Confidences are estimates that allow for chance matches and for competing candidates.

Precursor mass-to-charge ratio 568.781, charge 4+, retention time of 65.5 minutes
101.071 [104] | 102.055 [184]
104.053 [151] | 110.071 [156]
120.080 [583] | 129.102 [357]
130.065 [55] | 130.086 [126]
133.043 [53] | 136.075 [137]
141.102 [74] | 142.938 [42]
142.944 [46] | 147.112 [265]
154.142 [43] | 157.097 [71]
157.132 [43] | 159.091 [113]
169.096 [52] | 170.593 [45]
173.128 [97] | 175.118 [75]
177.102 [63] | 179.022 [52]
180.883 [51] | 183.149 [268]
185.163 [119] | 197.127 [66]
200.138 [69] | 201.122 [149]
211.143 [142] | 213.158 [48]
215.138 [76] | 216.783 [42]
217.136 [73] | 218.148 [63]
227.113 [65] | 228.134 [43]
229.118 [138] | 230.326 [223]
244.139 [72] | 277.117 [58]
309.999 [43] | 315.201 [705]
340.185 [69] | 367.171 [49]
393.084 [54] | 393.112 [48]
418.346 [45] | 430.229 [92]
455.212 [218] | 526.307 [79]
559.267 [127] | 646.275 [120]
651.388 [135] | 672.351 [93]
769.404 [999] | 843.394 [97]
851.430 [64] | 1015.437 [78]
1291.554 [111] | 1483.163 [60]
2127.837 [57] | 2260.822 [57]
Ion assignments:
m/z 102.06: immonium E
m/z 120.08: immonium F
m/z 129.10: y1-H2O
m/z 130.09: y1-NH3
m/z 141.10: PA-CO internal
m/z 147.11: y1
m/z 169.10: PA internal
m/z 183.15: PI-CO internal
m/z 185.16: IV-CO internal
m/z 197.13: VP internal
m/z 200.14: y2-H2O
m/z 201.12: y2-NH3
m/z 211.14: PI internal
m/z 213.16: IV internal
m/z 218.15: y2
m/z 227.11: b2-NH3
m/z 244.14: b2
m/z 277.12: FE internal
m/z 315.20: y3
m/z 340.19: PIE internal
m/z 430.23: y4
m/z 455.21: PIED internal
m/z 526.31: b5
m/z 559.27: y5
m/z 646.28: b12++
m/z 672.35: y6
m/z 769.40: y7
m/z 843.39: b8
m/z 1015.44: b10
m/z 1291.55: b12
Candidates:
1) SRGPKSDDDGFEIVPIEDPAK: confident, 99%
Modifications: none
Calculated mass: 2271.1019 Da
Intensity explained: 68%
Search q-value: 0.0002
Measured neutral mass: 2271.095 Da

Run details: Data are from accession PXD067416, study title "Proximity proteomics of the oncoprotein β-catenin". Sample source (organism): Homo sapiens. Recorded for this sample: strain: HEK293T; material: cells, streptavidin pull-down of biotinylated proteins; treatment: biotin; dose: 500 µM biotin; time: 0.5 h biotin labelling; medium: DMEM with 10% fetal bovine serum. The protein sample was treated with trypsin for digestion. Instrument and fragmentation method: LTQ Orbitrap Velos, HCD.